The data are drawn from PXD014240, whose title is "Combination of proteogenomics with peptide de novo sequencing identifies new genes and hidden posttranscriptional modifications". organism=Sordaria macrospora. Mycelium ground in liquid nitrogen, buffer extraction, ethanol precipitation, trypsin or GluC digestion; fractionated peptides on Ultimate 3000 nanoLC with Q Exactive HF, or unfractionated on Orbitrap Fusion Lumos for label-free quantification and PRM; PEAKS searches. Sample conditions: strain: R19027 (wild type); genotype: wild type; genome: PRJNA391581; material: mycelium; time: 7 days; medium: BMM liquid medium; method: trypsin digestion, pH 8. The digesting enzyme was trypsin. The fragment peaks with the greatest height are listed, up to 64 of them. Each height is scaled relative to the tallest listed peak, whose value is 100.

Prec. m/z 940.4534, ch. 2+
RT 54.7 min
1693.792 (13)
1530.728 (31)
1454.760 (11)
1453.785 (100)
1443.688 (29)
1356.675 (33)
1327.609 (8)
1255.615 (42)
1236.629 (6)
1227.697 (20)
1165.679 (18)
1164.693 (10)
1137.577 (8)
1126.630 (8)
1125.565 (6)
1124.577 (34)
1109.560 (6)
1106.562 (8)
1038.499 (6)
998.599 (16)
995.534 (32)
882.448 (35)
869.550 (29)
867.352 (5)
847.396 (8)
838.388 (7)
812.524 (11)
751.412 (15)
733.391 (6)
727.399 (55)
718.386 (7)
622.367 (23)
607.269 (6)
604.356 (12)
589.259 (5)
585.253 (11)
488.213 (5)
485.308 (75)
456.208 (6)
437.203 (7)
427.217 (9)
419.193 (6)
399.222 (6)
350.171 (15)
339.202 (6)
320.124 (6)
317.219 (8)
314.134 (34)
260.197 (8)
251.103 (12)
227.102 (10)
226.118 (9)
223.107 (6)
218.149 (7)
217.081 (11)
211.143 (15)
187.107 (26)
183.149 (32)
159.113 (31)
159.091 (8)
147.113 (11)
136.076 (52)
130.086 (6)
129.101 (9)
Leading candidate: SVYSSTMELMEHPQIK
Match confidence: confident
Mods: none | Formula: C81H130N20O27S2 | Calculated monoisotopic mass: 1878.8856 Da | Precursor error: +3.5 ppm | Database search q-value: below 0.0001 | Order not fixed by the main ion series: S1-V2, P13-Q14
Ions assigned:
  129.10 y1-H2O
  130.09 y1-NH3
  136.08 Imm-Y
  147.11 y1
  159.11 a2
  187.11 b2
  223.11 int. YS-CO
  226.12 int. PQ
  251.10 int. YS
  260.20 y2
  339.20 int. PQI
  350.17 b3
  419.19 b4-H2O
  437.20 b4
  485.31 y4
  607.27 b6-H2O
  622.37 y5
  733.39 y6-H2O
  751.41 y6
  838.39 y14-H2O²⁺
  847.40 y14²⁺
  867.35 b8-H2O
  882.45 y7
  995.53 y8
  1106.56 y9-H2O
  1124.58 y9
  1255.62 y10
  1356.68 y11
  1443.69 y12
  1530.73 y13
  1693.79 y14
Apparently also in the isolation window: SEPIPETQEGPVTVVVAK (2+), giving b2 217.08, y2 218.15, b3 314.13, y3 317.22, b4 427.22, y8 812.52, y9 869.55, y12 1227.70, y14 1453.79